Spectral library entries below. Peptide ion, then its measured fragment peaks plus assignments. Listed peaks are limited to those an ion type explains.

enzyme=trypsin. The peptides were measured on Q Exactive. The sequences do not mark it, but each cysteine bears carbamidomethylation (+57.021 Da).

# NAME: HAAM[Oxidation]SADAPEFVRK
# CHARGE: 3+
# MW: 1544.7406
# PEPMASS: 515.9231
mass | height | label
--- | --- | ---
961.507 | 98 | y8
846.484 | 113 | y7
775.449 | 999 | y6
771.307 | 65 | b8
758.415 | 23 | y6-NH3
707.310 | 46 | b8-CH4SO
700.273 | 360 | b7
678.393 | 404 | y5
661.373 | 26 | y5-NH3
660.382 | 39 | y5-H2O
636.274 | 166 | b7-CH4SO
629.341 | 25 | internal-PEFVR
585.244 | 24 | b6
567.234 | 81 | b6-H2O
549.352 | 333 | y4
514.211 | 250 | b5
496.200 | 333 | b5-H2O
486.212 | 103 | a5
427.177 | 142 | b4
402.282 | 53 | y3
374.172 | 70 | internal-PEF
363.176 | 25 | b4-CH4SO
303.213 | 27 | y2
286.188 | 82 | y2-NH3
280.141 | 123 | b3
274.104 | 37 | internal-SAD
262.130 | 117 | b3-H2O
257.609 | 49 | b5++
227.103 | 177 | internal-PE
214.092 | 62 | b4++
209.104 | 358 | b2
199.108 | 149 | internal-PE-CO
181.109 | 133 | a2
159.077 | 63 | internal-SA
147.113 | 65 | y1
131.081 | 28 | internal-SA-CO
129.103 | 231 | y1-H2O
120.081 | 113 | imm. F
110.072 | 338 | imm. H
//
Reliability: almost certain, 99%

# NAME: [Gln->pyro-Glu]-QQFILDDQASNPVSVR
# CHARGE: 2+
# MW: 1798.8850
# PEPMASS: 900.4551
mass | height | label
--- | --- | ---
1300.659 | 254 | y12
1187.554 | 196 | y11
829.445 | 161 | y8
758.416 | 174 | y7
671.387 | 143 | y6
557.343 | 439 | y5
500.252 | 216 | b4
472.256 | 243 | a4
387.167 | 999 | b3
361.218 | 89 | y3
240.097 | 285 | b2
229.119 | 50 | internal-LD
212.104 | 76 | a2
201.124 | 58 | internal-LD-CO
197.129 | 112 | internal-PV
175.119 | 313 | y1
169.134 | 136 | internal-PV-CO
120.081 | 799 | imm. F
101.072 | 115 | imm. Q
//
Reliability: almost certain, 99%

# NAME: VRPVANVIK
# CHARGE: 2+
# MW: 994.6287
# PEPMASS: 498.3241
mass | height | label
--- | --- | ---
995.634 | 85 | p
849.530 | 71 | b8
821.535 | 203 | a8
740.470 | 19 | y7
736.448 | 391 | b7
708.454 | 839 | a7
637.381 | 999 | b6
620.353 | 12 | b6-NH3
609.385 | 89 | a6
523.337 | 133 | b5
495.343 | 14 | a5
452.299 | 50 | b4
382.207 | 56 | internal-PVAN
268.165 | 14 | internal-PVA
262.172 | 14 | b5++
260.198 | 125 | y2
256.177 | 84 | b2
242.186 | 12 | y2-H2O
239.151 | 217 | b2-NH3
197.129 | 50 | internal-PV
186.088 | 18 | internal-AN
169.134 | 27 | internal-PV-CO
158.093 | 10 | internal-AN-CO
147.113 | 303 | y1
130.087 | 297 | y1-NH3
129.103 | 253 | y1-H2O
112.088 | 18 | imm. R-NH3
//
Reliability: almost certain, 99%